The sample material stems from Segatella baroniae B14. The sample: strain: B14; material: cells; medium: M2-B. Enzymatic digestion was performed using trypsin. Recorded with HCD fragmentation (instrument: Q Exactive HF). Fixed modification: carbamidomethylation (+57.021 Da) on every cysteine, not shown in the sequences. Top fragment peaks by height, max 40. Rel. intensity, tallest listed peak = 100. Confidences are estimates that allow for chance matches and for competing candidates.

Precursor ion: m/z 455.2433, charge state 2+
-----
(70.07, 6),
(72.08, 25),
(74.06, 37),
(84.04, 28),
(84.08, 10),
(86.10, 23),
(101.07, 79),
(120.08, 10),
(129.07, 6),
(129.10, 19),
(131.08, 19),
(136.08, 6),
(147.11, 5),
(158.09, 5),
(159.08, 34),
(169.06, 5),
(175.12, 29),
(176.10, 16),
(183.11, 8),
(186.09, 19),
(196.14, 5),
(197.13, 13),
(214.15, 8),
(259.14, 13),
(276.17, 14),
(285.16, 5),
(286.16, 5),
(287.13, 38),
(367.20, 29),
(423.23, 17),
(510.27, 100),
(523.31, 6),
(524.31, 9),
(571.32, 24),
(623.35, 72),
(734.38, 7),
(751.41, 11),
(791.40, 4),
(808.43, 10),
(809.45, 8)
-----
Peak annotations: y1 +R (175.12), y2 +T (276.17), y3 +F (423.23), y4 +S (510.27), y5 +I (623.35), y6 +Q (751.41), y7 +G (808.43), b2 +TG (159.08), b3 +Q (287.13), y1-NH3 (158.09), y6-NH3 (734.38), y6-H2O^2 (367.20), y7-NH3 (791.40), a1 (74.06), a2 (131.08), a3 (259.14), internal GQ (186.09), immonium Q-NH3 (84.04), immonium L/I (86.10), immonium Q (101.07), immonium F (120.08)
Proposed peptides:
- TGQISFTR, 99%
PTMs: none | Theoretical neutral mass: 908.4716 Da | Protein match: Endoglucanase 1 (PBR_1769, D8DW58) | Protein positions: 117-124